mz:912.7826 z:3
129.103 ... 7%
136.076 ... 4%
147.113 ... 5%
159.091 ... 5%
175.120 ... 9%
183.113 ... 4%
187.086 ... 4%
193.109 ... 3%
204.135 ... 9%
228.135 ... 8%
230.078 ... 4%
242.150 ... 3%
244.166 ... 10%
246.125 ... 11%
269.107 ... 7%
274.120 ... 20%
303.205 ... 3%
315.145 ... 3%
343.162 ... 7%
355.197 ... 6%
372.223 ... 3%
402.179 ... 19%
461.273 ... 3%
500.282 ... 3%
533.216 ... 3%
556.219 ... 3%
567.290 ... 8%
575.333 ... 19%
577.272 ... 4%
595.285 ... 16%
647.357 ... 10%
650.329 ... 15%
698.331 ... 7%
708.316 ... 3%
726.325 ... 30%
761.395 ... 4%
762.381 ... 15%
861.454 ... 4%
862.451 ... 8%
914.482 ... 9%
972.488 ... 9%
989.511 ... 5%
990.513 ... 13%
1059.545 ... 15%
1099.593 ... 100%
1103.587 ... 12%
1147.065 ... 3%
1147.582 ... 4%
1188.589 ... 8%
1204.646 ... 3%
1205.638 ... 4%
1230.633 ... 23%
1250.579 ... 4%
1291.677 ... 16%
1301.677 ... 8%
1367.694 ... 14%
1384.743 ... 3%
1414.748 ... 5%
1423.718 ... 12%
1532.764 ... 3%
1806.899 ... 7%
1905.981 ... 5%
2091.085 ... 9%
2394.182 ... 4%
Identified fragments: 129.103 [y1-18], 136.076 [immonium Y], 147.113 [y1], 204.135 [y2], 228.135 [b2], 303.205 [y3], 343.162 [b3], 461.273 [y5], 1059.545 [y10], 1147.065 [y22^2], 1188.589 [y11], 1301.677 [y12], 1414.748 [y13], 1905.981 [y17], 2091.085 [y20], 2394.182 [y23]
Potential peptides:
1. INDTSDGGASYLQLLEPTREDSAVGK | confident, 99%
PTMs: none
Molecular formula: C115H186N32O45
Precursor mass error: +0.4 ppm
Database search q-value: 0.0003
Organism: Streptomyces rimosus
Neutral mass: 2735.326 Da

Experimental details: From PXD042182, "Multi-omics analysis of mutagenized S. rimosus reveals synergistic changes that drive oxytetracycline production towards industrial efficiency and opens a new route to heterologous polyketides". Source organism: Streptomyces rimosus subsp. rimosus. The digesting enzyme was trypsin. Run on Q Exactive HF. Fragments with a clear isotope pattern were recalculated as singly charged ions.